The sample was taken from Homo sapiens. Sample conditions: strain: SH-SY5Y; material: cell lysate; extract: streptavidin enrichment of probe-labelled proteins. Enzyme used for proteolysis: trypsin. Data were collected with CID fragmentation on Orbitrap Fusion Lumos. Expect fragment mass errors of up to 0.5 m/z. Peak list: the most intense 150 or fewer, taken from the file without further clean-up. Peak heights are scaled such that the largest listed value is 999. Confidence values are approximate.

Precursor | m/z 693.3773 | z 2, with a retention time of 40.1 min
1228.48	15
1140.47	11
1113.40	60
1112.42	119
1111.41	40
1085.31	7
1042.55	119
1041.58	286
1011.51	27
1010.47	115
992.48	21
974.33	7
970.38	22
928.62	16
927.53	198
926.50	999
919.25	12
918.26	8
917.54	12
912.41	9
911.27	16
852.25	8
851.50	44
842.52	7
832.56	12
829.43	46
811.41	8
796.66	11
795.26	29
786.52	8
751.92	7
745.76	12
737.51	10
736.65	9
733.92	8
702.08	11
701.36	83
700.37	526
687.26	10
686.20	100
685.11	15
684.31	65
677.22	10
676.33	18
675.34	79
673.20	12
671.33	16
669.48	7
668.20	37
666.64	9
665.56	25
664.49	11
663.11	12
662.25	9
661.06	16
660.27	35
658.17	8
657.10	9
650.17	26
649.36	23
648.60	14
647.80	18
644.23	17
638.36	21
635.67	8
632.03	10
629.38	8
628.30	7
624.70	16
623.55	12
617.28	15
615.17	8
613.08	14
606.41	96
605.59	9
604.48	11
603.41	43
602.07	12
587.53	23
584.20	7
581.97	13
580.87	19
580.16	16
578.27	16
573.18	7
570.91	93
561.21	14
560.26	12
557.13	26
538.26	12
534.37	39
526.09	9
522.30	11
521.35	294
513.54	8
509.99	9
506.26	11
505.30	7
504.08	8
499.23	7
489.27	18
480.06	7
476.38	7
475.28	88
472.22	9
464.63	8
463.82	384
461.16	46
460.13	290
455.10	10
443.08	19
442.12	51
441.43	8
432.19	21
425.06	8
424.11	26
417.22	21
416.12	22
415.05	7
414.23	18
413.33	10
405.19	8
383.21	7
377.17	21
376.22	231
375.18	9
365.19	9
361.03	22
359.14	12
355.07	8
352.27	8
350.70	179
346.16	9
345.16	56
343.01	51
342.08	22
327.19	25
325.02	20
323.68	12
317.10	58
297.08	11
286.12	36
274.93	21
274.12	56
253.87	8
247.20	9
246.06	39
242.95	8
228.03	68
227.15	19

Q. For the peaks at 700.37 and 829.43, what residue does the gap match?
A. The two peaks differ by 129.06; this matches glutamate (E), residue mass 129.04.

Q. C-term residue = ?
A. Lysine, symbol K.

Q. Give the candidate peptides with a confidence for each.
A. SSAVDPEPQVK[TMT6plex], probability 99%

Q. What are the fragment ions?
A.
228.03  b3-H2O
246.06  b3
317.10  a4
327.19  b4-H2O
345.16  b4
376.22  y1
377.17  y1 isotope
432.19  a5
442.12  b5-H2O
443.08  b5-H2O isotope
460.13  b5
461.16  b5 isotope
463.82  y6 2+
475.28  y2
476.38  y2 isotope
521.35  y7 2+
557.13  b6
570.91  y8 2+
603.41  y3
604.48  y3 isotope
606.41  y9 2+
668.20  b7-H2O
684.31  parent-H2O 2+
686.20  b7
687.26  b7 isotope
700.37  y4
701.36  y4 isotope
829.43  y5
926.50  y6
927.53  y6 isotope
992.48  b10-H2O
1010.47  b10
1011.51  b10 isotope
1041.58  y7
1042.55  y7 isotope

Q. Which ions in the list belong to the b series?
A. b3, b4, b5, b6, b7 and b10.

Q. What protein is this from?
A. Heterochromatin protein 1-binding protein 3 (HP1BP3, Q5SSJ5), residues 248 to 258.